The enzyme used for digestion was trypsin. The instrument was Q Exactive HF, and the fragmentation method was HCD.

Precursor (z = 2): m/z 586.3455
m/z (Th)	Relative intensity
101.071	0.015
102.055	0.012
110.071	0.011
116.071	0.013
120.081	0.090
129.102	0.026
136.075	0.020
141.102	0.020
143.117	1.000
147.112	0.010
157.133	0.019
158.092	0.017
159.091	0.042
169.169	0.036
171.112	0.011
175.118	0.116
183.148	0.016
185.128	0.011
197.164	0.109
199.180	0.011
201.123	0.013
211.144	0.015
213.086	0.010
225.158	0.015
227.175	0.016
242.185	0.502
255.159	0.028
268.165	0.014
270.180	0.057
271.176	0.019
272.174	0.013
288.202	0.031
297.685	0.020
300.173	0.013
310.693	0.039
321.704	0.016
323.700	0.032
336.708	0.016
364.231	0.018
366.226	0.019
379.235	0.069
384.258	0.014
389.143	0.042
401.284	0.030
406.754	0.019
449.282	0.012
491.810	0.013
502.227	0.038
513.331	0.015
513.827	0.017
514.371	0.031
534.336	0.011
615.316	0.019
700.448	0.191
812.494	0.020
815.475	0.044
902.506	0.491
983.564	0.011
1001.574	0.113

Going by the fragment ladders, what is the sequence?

The precursor ion at m/z 586.3455 carries charge 2+, so its neutral mass is 1170.676 Da.

Reading from the C-terminal end, the y series starts at water plus a proton (19.018):
y1 175.118: +156.100 = R
y2 288.202: +113.084 = L/I
y3 401.284: +113.082 = L/I
y4 514.371: +113.087 = L/I
y5 700.448: +186.077 = W
y6 815.475: +115.027 = D
y7 902.506: +87.031 = S
y8 1001.574: +99.068 = V
The gap from the last y ion to the whole peptide (MH+) is 170.11, which corresponds to L/I with the terminal +57.02

The b-ion series, read from the N-terminus, with a start of 1.007 (one proton):
b1 171.112: +170.105 = L/I with the terminal +57.02
b2 270.180: +99.068 = V

It matches [Carbamidomethyl]-LVSDWLLIR, which is 1170.676 Da by calculation. Note that the steps do not separate L from I.

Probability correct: 90%
Matched peaks:
143.12 → a(1)
158.09 → y(1)-17
159.09 → imm(W)
171.11 → b(1)
175.12 → y(1)
199.18 → internal LL-28
227.18 → internal LL
242.19 → a(2)
270.18 → b(2)
271.18 → y(2)-17
288.20 → y(2)
384.26 → y(3)-17
389.14 → internal SDW
401.28 → y(3)
502.23 → internal SDWL
514.37 → y(4)
700.45 → y(5)
815.48 → y(6)
902.51 → y(7)
983.56 → y(8)-18
1001.57 → y(8)